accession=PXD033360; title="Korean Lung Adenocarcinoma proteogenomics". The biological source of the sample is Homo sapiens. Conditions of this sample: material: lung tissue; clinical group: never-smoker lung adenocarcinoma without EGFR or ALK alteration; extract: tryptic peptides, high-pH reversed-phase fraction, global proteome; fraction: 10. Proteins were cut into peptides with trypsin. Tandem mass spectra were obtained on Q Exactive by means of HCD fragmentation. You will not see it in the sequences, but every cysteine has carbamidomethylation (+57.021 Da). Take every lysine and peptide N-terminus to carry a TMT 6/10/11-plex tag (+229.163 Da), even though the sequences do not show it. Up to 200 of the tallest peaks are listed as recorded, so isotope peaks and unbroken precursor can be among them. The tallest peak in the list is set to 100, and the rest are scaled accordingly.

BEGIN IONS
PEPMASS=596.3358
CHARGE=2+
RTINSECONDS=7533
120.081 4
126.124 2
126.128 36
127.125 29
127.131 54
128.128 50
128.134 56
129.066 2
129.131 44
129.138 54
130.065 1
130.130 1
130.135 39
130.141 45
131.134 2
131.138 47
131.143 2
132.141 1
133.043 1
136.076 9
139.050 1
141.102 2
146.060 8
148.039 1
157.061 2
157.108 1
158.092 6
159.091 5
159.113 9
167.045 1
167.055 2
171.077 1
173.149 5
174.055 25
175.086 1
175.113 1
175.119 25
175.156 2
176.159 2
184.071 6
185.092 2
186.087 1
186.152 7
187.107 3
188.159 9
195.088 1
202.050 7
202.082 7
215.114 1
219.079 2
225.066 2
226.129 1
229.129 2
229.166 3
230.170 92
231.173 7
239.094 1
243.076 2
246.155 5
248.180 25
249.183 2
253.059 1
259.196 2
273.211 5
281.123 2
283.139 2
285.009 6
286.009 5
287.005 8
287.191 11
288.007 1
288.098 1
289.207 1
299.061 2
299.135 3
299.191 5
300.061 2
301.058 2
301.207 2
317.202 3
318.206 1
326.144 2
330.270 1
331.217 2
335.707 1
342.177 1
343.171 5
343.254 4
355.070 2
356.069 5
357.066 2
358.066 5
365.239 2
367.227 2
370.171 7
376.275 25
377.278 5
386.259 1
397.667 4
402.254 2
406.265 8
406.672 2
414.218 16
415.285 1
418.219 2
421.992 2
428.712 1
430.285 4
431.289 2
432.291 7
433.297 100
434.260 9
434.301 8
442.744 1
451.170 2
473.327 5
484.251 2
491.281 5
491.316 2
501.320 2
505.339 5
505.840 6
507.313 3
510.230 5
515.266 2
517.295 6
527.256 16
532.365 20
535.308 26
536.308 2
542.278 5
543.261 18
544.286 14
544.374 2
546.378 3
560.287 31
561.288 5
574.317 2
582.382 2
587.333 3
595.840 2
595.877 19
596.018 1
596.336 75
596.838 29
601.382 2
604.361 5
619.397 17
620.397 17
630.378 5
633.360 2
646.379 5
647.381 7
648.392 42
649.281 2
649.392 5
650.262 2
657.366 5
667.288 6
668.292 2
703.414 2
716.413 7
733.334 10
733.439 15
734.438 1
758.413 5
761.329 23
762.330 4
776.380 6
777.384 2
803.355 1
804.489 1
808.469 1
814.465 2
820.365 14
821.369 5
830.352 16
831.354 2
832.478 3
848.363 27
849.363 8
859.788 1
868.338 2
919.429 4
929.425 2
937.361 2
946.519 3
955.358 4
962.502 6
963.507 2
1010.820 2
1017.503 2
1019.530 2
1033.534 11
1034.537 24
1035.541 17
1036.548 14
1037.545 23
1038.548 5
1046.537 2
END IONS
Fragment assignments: 120.081 is imm(F) | 126.124 is reporter | 126.128 is reporter | 127.125 is reporter | 127.131 is reporter | 128.128 is reporter | 128.134 is reporter | 129.131 is reporter | 129.138 is reporter | 130.130 is reporter | 130.135 is reporter | 130.141 is reporter | 131.134 is reporter | 131.138 is reporter | 131.143 is reporter | 132.141 is reporter isotope | 157.108 is y1-18 | 158.092 is y1-17 | 175.119 is y1 | 215.114 is y4-18^2+ | 229.129 is y2-17 | 230.170 is whole tag | 231.173 is whole tag isotope | 246.155 is y2 | 259.196 is a1 | 281.123 is internal PSN-18 | 287.191 is b1 | 299.135 is internal PSN | 343.171 is y3-17 | 370.171 is internal PSNA | 406.265 is a2 | 434.260 is b2 | 507.313 is a3 | 517.295 is b3-18 | 527.256 is y5-17 | 535.308 is b3 | 536.308 is b3 isotope | 544.286 is y5 | 587.333 is parent-18^2+ | 596.336 is parent^2+ | 596.838 is parent^2+ isotope | 620.397 is a4 | 630.378 is b4-18 | 648.392 is b4 | 649.392 is b4 isotope | 657.366 is y6 | 758.413 is y7 | 814.465 is b6-18 | 832.478 is b6 | 946.519 is b7
Likeliest peptide: GFTLPSNAR (prob. 0.99)
Elemental formula: C50[13C]4H87N14[15N]O15 | Matched intensity: 51% | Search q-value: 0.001 | Organism: Homo sapiens